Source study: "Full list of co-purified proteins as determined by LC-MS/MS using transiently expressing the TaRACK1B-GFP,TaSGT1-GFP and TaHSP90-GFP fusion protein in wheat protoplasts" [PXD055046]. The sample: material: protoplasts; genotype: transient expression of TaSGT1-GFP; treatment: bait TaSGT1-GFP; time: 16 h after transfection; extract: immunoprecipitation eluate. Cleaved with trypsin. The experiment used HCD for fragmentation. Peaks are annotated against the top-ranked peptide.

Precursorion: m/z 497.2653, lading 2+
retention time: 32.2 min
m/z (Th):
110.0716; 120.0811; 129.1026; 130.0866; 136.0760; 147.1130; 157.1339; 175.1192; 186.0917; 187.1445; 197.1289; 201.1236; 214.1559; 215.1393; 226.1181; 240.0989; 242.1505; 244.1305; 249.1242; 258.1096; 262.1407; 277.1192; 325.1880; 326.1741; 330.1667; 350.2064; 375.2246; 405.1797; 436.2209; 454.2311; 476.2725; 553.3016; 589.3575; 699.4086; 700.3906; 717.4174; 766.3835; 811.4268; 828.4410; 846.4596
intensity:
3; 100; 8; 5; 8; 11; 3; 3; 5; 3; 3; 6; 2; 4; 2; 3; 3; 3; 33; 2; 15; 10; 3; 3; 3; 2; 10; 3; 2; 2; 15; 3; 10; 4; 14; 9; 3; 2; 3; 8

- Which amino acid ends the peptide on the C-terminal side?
  Lysine, i.e. K.

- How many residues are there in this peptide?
  8 residues in total.

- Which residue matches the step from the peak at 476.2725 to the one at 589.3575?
  The gap amounts to 113.0850; the matching residue is leucine or isoleucine (L/I) at residue mass 113.0841.

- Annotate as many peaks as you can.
  147.1130 -> y1 +K, 476.2725 -> y4 +ESI, 589.3575 -> y5 +L, 717.4174 -> y6 +Q, 846.4596 -> y7 +E, 277.1192 -> b2 +FE, 405.1797 -> b3 +Q, 129.1026 -> y1-18, 130.0866 -> y1-17, 699.4086 -> y6-18, 700.3906 -> y6-17, 350.2064 -> y6-18^2+, 828.4410 -> y7-18, 249.1242 -> a2, 201.1236 -> internal-SI, 214.1559 -> internal-QL-28, 240.0989 -> internal-EQ-18, 242.1505 -> internal-QL, 258.1096 -> internal-EQ, 330.1667 -> internal-LES, 120.0811 -> imm(F)

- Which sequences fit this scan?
  FEQLESIK [secure, 99%]